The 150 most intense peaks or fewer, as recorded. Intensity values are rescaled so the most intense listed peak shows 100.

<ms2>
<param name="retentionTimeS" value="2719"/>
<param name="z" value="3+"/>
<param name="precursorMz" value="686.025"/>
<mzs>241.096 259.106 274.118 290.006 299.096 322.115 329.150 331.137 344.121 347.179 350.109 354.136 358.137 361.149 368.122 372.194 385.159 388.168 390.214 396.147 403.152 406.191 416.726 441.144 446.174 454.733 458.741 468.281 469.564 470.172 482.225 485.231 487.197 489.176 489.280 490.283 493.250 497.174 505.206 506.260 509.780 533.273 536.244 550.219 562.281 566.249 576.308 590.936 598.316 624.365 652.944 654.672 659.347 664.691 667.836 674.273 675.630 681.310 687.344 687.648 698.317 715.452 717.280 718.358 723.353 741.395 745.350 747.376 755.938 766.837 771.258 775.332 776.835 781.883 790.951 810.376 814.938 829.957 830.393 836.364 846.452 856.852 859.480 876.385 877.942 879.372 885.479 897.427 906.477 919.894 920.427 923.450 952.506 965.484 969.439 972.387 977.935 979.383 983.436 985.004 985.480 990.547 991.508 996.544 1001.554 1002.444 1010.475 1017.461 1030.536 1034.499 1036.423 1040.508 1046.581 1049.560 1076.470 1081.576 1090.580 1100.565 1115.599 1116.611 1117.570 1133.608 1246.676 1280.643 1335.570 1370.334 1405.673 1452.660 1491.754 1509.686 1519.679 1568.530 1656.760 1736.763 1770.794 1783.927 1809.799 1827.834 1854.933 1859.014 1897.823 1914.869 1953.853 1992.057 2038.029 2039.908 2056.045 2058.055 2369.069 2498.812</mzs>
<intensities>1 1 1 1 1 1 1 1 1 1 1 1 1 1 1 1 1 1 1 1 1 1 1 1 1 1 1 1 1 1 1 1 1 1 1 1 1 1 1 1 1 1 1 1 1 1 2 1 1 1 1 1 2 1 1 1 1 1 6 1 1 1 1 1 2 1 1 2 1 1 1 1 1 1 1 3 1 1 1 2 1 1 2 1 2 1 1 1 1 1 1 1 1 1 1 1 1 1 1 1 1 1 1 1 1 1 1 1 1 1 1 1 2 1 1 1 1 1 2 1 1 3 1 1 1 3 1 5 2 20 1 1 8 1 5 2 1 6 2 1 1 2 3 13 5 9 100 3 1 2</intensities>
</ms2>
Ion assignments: y4 (390.214) | y5 (489.280) | y6 (576.308) | y7 (723.353) | y8 (810.376) | y9 (923.450) | y10 (1010.475) | y18(2+) (985.004) | b9 (1046.581) | b10 (1133.608) | b11 (1246.676) | y4-H2O (372.194) | y7-CH4SO (659.347) | b10-H2O (1115.599) | parent-CH4SO(3+) (664.691) | y5+i (490.283) | b10-H2O+i (1116.611)
Ranked matches:
1. SLYNLRGNKSISM[Oxidation]SVAGSR, 0.90
PTMs: oxidation on M13 | Molecular formula: C85H146N28O29S | Monoisotopic mass: 2055.0531 Da | Share of listed intensity explained: 7% | Bond coverage: 8 of 18 | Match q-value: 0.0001 | Source protein: Keratin, type II cytoskeletal 4 (KRT4, P19013)

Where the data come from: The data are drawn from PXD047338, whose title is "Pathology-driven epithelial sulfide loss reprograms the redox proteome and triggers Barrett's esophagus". Material from Homo sapiens was analysed. Sample details: material: esophageal biopsy. Proteins were cut into peptides with trypsin. The measurements were made on timsTOF Pro 2.